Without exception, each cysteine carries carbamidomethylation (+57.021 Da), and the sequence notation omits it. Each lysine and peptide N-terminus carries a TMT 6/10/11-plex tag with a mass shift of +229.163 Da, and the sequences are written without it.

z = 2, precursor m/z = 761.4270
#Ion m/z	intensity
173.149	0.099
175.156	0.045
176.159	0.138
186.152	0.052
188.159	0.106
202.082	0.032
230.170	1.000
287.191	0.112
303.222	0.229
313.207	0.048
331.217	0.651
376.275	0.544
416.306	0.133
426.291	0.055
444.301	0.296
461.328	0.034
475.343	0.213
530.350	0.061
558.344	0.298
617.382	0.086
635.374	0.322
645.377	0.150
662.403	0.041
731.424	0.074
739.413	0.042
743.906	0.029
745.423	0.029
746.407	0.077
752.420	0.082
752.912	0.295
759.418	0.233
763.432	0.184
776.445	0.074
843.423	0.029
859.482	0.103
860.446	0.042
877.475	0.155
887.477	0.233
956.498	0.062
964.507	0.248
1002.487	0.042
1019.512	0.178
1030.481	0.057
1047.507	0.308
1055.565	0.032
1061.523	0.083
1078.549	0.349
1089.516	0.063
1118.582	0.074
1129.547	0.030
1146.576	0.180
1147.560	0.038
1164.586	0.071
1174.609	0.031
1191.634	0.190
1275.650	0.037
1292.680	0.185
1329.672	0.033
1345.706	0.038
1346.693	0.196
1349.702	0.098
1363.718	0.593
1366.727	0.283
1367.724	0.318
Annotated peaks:
y1 +K: 376.275
y2 +V: 475.343
y3 +C: 635.374
y4 +Q: 763.432
y5 +N: 877.475
y6 +S: 964.507
y7 +N: 1078.549
y8 +I: 1191.634
b1 +T: 331.217
b2 +I: 444.301
b3 +N: 558.344
b4 +S: 645.377
b5 +N: 759.418
b6 +Q: 887.477
b7 +C: 1047.507
b8 +V: 1146.576
y4-H2O: 745.423
y4-NH3: 746.407
y5-NH3: 860.446
y7-NH3: 1061.523
y8-NH3: 1174.609
b2-H2O: 426.291
b7-NH3: 1030.481
b8-NH3: 1129.547
a1: 303.222
a2: 416.306
a3: 530.350
a4: 617.382
a5: 731.424
a6: 859.482
a7: 1019.512
a8: 1118.582
precursor-H2O++: 752.420
precursor-NH3++: 752.912
NS internal: 202.082
tag ion: 230.170
Peptide matches: {"TINSNQCVK": 0.99}
Chemical formula: C58[13C]8H114N16[15N]2O20S | Theoretical neutral mass: 1520.8387 Da | Explained intensity: 71% | Neutral mass: 1520.839 Da

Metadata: Sample origin: Drosophila melanogaster. Sample conditions: material: embryos; time: 18-24 h after egg laying; extract: anti-HA immunoprecipitation; mixed conditions: BRWD3-HA IP and Oregon-R control IP, 3 replicates each. Proteins were digested with trypsin. The measurements used Orbitrap Fusion as the mass spectrometer and HCD for fragmentation.